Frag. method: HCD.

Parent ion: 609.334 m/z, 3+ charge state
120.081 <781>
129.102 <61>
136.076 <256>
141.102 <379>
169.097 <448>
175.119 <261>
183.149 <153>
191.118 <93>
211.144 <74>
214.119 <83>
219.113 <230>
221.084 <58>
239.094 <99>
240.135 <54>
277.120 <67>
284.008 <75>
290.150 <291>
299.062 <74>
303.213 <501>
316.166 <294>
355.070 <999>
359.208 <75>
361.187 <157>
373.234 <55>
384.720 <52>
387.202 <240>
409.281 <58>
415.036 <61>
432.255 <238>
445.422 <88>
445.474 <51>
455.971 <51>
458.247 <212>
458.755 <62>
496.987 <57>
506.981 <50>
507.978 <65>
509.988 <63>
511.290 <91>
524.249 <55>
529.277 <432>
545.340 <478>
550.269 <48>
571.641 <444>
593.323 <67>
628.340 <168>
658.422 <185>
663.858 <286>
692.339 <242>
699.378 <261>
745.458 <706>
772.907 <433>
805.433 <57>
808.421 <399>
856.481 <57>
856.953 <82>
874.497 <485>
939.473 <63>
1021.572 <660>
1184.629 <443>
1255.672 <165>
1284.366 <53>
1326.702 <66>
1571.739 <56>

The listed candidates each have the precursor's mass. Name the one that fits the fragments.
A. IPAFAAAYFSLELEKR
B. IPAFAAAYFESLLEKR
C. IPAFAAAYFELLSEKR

Answer: B
Match counts for b and y ions: 18 for A, 21 for B and 19 for C.

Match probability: 99%
Annotated peaks: 120.081 = imm. F | 745.458 = y6 | 1021.572 = y8 | 303.213 = y2 | 874.497 = y7 | 545.340 = y4 | 169.097 = int PA | 571.641 = y15^3 | 1184.629 = y9 | 772.907 = y13^2 | 529.277 = int PAFAAA | 808.421 = y14^2 | 141.102 = int PA-CO | 316.166 = int PAF | 290.150 = int AFA | 663.858 = y11^2 | 699.378 = y12^2 | 175.119 = y1 | 136.076 = imm. Y | 387.202 = int PAFA | 432.255 = y3 | 219.113 = int AF | 658.422 = y5 | 628.340 = y10^2 | 1255.672 = y10 | 361.187 = int AFAA | 183.149 = a2 | 191.118 = int AF-CO | 511.290 = y8^2 | 214.119 = int AAA | 856.953 = y15^2 | 211.144 = b2 | 277.120 = int FE | 1326.702 = y11 | 805.433 = b8 | 856.481 = y7-H2O | 373.234 = y6^2